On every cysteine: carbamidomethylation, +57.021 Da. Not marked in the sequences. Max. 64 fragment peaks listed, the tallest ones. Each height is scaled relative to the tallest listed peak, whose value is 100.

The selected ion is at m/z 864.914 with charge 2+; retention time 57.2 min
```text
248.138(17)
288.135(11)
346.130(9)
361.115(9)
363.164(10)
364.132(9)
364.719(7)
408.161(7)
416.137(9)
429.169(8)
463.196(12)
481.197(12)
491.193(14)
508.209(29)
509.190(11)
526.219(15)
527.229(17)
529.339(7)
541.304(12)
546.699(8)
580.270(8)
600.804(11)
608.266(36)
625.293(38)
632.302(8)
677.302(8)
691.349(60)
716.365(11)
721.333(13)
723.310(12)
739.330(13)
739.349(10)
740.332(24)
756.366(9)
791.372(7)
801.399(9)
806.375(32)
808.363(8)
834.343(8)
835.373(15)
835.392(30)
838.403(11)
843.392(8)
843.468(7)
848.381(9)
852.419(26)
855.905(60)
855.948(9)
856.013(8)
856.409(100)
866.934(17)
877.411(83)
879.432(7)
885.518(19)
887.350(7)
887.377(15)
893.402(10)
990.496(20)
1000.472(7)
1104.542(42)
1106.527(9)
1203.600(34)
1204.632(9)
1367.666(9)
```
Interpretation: QFSYVNIADGMQSLR
Confidence: 0.99
Mods: none; Chemical formula: C75H117N21O24S; Intensity explained: 58%; Backbone bonds with an ion: 7 of 14; Precursor neutral mass: 1727.813 Da
Assignments:
a2+: 248.138
b3+: 363.164
b4-H2O+: 508.209
b4+: 526.219
b5-NH3+: 608.266
b5+: 625.293
y6+: 691.349
b6-H2O+: 721.333
b6+: 739.330
y7+: 806.375
b7-NH3+: 835.392
b7+: 852.419
p-H2O++: 855.905
p-NH3++: 856.409
y8+: 877.411
y9+: 990.496
y10+: 1104.542
y11+: 1203.600

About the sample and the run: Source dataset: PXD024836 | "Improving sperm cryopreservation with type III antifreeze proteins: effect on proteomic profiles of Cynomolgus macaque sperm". The sample: organism: Macaca fascicularis; material: sperm. Enzyme used for proteolysis: trypsin. Mass spectrometer: timsTOF Pro.